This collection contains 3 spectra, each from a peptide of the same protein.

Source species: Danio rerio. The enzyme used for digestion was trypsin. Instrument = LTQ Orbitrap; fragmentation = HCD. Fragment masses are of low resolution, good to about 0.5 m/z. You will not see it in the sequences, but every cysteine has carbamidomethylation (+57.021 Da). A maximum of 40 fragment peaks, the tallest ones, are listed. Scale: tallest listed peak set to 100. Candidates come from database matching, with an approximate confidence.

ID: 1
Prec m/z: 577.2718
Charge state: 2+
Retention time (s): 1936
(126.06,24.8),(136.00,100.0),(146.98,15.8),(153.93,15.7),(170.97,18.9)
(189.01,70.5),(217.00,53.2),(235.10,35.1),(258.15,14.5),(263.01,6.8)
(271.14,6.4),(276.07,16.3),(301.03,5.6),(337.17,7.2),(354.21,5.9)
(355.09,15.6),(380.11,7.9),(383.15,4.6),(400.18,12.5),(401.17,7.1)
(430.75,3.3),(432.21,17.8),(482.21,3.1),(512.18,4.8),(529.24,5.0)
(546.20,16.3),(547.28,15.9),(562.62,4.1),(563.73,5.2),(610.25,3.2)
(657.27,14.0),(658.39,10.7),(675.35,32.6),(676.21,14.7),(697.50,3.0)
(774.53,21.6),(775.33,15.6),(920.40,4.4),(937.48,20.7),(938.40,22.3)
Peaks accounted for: 146.98 -> y1; 276.07 -> y2; 432.21 -> y4; 546.20 -> y5; 675.35 -> y6; 774.53 -> y7; 937.48 -> y8; 217.00 -> b2; 380.11 -> b3; 258.15 -> y2-H2O; 529.24 -> y5-NH3; 657.27 -> y6-H2O; 920.40 -> y8-NH3; 189.01 -> a2; 136.00 -> imm Y; 676.21 -> y6 13C
Likeliest peptide: SEYVENGVEK - near certain

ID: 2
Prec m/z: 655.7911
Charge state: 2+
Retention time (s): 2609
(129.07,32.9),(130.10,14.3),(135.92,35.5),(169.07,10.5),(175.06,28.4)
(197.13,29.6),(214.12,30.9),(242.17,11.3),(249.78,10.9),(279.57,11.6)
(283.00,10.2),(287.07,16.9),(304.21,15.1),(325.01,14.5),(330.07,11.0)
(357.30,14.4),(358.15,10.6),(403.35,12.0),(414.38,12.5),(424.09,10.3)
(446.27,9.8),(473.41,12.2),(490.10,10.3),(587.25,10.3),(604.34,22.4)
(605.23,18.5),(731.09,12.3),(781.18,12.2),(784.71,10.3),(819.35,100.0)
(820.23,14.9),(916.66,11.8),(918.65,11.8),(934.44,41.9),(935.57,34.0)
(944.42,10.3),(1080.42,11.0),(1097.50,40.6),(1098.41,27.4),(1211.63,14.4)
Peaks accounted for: 175.06 -> y1; 304.21 -> y2; 604.34 -> y4; 819.35 -> y6; 934.44 -> y7; 1097.50 -> y8; 1211.63 -> y9; 214.12 -> b2; 287.07 -> y2-NH3; 587.25 -> y4-NH3; 1080.42 -> y8-NH3; 197.13 -> b2-NH3; 135.92 -> imm Y; 820.23 -> y6 13C; 1098.41 -> y8 13C
Likeliest peptide: VNYDSQNWER - near certain

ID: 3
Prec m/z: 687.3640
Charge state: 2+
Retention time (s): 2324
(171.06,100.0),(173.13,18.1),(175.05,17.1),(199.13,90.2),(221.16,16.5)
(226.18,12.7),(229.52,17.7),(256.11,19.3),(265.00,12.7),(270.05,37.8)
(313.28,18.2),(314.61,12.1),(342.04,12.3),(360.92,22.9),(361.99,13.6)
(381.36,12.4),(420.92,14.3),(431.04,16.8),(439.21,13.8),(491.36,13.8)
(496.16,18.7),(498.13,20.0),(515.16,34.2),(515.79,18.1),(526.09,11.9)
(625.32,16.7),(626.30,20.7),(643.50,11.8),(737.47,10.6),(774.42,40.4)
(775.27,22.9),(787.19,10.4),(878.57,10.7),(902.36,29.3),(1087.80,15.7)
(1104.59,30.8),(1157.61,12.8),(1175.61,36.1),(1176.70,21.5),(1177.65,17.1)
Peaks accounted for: 175.05 -> y1; 515.16 -> y5; 643.50 -> y6; 774.42 -> y7; 902.36 -> y8; 1104.59 -> y10; 1175.61 -> y11; 199.13 -> b2; 270.05 -> b3; 625.32 -> y6-H2O; 626.30 -> y6-NH3; 1157.61 -> y11-H2O; 171.06 -> a2; 775.27 -> y7 13C; 1176.70 -> y11 13C
Likeliest peptide: VVATTQMQPTAAR - near certain

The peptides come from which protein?
Aminopeptidase (anpepla, A0A8M1QVB8).

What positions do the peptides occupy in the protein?
SEYVENGVEK (191-200), VVATTQMQPTAAR (201-213), VNYDSQNWER (628-637).

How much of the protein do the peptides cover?
33 out of 956 residues (3%).